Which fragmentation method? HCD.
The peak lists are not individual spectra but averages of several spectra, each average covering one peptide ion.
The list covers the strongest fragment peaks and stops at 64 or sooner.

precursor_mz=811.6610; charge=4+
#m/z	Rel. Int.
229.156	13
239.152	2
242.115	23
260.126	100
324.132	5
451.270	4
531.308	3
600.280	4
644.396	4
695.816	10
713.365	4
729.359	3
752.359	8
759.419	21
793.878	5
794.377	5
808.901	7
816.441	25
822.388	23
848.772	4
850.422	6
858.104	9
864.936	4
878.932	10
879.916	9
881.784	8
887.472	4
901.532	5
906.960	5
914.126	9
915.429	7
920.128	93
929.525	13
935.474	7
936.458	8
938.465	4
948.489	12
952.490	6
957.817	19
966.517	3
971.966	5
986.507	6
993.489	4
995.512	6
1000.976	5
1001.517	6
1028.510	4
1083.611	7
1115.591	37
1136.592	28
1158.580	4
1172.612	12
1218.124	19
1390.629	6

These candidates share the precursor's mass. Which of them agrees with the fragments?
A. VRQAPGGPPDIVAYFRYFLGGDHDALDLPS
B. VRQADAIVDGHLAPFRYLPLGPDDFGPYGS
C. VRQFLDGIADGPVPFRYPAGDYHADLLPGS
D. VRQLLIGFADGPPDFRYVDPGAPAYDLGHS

Selected: C, VRQFLDGIADGPVPFRYPAGDYHADLLPGS.

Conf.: 99%
Identified fragments: 260.126 = y3 | 938.465 = y17^2 | 531.308 = b4 | 644.396 = b5 | 759.419 = b6 | 816.441 = b7 | 929.525 = b8 | 1115.591 = b10 | 1172.612 = b11 | 966.517 = b17^2 | 1136.592 = b21^2 | 1218.124 = b22^2 | 858.104 = b23^3 | 881.784 = b24^3 | 920.128 = b25^3 | 957.817 = b26^3 | 995.512 = b27^3 | 242.115 = y3-H2O | 239.152 = b2-NH3 | 901.532 = a8 | 324.132 = int HAD